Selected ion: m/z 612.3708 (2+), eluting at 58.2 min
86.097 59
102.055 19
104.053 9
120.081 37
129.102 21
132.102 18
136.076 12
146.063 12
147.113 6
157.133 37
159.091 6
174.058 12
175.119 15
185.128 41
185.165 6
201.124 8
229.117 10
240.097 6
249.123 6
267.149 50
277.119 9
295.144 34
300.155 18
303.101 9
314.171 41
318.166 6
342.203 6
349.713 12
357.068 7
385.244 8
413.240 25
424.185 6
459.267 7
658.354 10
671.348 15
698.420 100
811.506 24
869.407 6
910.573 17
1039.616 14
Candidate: ALEVIPLEALR - 99%
Modified residues: none | Elemental formula: C56H98N14O16 | Error: -1.2 ppm | Cleavages seen: 5 of 10 | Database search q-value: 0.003 | From protein: DUF2237 domain-containing protein (FRAAL3804, Q0RJ66)
Assigned peaks: 86.10 imm. L/I | 102.06 imm. E | 157.13 a2 | 175.12 y1 | 185.13 b2 | 201.12 internal-EV-28 | 229.12 internal-EV | 314.17 b3 | 342.20 internal-LEV | 349.71 y6^2+ | 385.24 a4 | 413.24 b4 | 698.42 y6 | 811.51 y7 | 910.57 y8 | 1039.62 y9

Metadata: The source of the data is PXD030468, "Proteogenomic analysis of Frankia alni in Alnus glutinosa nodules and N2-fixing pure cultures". Species of origin: Frankia alni. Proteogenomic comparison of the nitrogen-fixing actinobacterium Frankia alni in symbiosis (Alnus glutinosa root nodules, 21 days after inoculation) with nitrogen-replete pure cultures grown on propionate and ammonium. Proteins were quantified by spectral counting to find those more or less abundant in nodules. Sample details: strain: ACN14a. The proteins were cleaved with trypsin. Instrument used: Q Exactive HF.